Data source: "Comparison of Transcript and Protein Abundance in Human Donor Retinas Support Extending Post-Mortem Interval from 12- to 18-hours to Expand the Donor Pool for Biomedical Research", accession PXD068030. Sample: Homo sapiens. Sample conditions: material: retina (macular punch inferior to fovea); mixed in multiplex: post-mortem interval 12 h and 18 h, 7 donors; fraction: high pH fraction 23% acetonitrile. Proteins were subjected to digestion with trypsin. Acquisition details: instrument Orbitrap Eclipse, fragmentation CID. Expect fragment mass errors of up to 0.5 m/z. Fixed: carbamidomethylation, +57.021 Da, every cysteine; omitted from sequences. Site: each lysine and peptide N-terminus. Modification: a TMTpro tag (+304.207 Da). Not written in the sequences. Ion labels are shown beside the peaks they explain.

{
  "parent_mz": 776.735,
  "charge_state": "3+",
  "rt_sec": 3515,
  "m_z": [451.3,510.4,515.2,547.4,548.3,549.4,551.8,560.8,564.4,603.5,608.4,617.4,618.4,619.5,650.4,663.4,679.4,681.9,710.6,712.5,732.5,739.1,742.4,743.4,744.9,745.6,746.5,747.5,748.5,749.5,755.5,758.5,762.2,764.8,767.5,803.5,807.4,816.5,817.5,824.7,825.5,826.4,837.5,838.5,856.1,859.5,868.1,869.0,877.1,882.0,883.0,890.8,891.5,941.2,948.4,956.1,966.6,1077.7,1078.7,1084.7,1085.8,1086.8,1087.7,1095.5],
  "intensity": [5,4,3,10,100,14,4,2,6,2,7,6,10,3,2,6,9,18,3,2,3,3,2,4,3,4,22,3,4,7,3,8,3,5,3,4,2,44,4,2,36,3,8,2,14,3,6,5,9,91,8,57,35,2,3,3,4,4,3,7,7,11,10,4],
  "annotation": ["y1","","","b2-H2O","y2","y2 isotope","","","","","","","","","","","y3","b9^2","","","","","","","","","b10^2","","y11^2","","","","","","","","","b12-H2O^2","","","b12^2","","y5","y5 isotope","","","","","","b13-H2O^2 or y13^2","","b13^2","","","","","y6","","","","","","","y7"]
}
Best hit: LM(+15.99)HMADTIEEGTMPK
Certainty: 65%
Also possible: LMHM(+15.99)ADTIEEGTMPK (35%)
Positional isomers that this scan does not fully resolve.
Protein match: Guanine nucleotide-binding protein G(t) subunit alpha-1 (GNAT1, P11488)
Location: 103-117
Species: Homo sapiens
Observed mass: 2327.183 Da